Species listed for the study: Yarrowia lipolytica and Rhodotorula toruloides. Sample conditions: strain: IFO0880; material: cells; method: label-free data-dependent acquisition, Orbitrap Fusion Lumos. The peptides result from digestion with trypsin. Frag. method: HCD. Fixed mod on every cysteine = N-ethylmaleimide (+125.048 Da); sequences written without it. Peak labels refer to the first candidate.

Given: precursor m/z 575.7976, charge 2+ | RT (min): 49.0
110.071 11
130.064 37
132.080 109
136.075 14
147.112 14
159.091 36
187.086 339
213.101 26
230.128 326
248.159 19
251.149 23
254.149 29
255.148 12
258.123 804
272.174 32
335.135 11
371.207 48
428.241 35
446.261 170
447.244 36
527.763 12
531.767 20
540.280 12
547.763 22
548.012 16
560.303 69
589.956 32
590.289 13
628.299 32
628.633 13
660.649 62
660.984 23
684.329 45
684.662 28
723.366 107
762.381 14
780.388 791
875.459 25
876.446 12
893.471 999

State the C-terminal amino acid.
That is lysine (K).

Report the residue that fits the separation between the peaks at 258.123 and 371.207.
Gap 113.084: leucine or isoleucine (L/I), residue mass 113.084.

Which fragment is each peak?
m/z 136.075: immonium Y
m/z 147.112: y(1)
m/z 159.091: immonium W
m/z 230.128: a(2)
m/z 248.159: y(2)
m/z 258.123: b(2)
m/z 335.135: GYN internal
m/z 371.207: b(3)
m/z 446.261: y(4)
m/z 447.244: y(8)++
m/z 531.767: y(9)-NH3++
m/z 540.280: y(9)++
m/z 560.303: y(5)
m/z 723.366: y(6)
m/z 762.381: y(7)-H2O
m/z 780.388: y(7)
m/z 875.459: y(8)-H2O
m/z 876.446: y(8)-NH3
m/z 893.471: y(8)

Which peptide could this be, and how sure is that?
AWLGYNPTTK, 99%

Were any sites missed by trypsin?
It has none.